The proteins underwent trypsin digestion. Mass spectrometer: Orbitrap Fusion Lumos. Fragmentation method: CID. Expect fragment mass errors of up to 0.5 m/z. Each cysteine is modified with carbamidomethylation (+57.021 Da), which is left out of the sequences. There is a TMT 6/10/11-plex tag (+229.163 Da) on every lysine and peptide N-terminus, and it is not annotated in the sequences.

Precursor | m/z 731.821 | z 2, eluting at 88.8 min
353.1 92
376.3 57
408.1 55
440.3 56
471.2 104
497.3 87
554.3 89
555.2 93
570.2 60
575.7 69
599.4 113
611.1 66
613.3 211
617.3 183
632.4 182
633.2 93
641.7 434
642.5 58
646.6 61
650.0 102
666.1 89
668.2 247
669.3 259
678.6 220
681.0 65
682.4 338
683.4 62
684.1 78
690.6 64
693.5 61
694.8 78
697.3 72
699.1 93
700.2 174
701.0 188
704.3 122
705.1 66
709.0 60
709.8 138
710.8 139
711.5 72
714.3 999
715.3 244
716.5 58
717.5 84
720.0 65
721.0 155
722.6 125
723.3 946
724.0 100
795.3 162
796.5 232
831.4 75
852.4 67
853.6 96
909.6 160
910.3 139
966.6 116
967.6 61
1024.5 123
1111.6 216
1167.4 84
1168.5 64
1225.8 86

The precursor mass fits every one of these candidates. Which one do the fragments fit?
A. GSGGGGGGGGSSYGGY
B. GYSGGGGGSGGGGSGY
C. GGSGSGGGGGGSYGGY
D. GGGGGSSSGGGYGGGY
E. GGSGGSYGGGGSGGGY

Selected: E, GGSGGSYGGGGSGGGY. Series b and y, matched ions: 4 for A, 6 for B, 5 for C, 2 for D and 13 for E.

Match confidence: near certain, 99%
Peak assignments: 353.1 y4 | 440.3 y5 | 497.3 y6 | 554.3 y7 | 611.1 y8 | 632.4 b6 | 668.2 y9 | 723.3 p-H2O 2+ | 795.3 b7 | 831.4 y10 | 852.4 b8 | 909.6 b9 | 966.6 b10 | 967.6 b10 iso1 | 1167.4 b13 | 1168.5 b13 iso1